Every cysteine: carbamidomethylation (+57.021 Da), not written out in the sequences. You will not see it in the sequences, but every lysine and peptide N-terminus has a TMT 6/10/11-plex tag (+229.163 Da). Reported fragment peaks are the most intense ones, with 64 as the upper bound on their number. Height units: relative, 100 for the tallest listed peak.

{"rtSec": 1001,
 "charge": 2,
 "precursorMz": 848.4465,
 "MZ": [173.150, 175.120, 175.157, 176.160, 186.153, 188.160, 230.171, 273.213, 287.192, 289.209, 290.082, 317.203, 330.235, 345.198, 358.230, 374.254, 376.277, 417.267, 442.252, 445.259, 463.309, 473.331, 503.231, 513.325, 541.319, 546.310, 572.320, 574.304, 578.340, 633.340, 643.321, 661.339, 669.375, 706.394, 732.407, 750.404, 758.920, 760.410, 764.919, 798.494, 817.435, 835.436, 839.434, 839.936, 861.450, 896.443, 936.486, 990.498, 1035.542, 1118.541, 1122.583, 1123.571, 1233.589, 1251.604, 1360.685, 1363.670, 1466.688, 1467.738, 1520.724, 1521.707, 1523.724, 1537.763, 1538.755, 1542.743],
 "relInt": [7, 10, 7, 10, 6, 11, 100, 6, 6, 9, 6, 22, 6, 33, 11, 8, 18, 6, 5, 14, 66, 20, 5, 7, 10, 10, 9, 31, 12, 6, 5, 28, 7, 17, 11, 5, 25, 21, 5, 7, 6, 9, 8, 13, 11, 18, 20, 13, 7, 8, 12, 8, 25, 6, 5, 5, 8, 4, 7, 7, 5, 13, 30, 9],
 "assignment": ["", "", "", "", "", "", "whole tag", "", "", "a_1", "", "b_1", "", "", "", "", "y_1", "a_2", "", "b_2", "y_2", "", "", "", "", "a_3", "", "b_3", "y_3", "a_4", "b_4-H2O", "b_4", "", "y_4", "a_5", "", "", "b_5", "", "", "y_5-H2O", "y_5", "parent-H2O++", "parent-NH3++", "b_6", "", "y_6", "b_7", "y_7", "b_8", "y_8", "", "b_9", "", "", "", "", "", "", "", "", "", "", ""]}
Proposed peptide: SQESVTEQDSK (99%)
Mods: only the fixed ones
Chemical formula: C64[13C]8H120N16[15N]2O28
Precursor mass error: +3.3 ppm
Matched intensity: 59%
Bond coverage: 10 of 10
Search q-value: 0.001
Observed mass: 1694.878 Da
Order taken from the database: none

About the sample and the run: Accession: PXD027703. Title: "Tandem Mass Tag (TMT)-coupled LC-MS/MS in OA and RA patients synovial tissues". The sample under study is from Homo sapiens. The sample: run type: fraction series; material: synovial tissue; mixed groups: rheumatoid arthritis pools and osteoarthritis pools; extract: high pH reversed-phase peptide fraction. Enzymatic digestion was performed using trypsin. Recorded with HCD fragmentation (instrument: Q Exactive).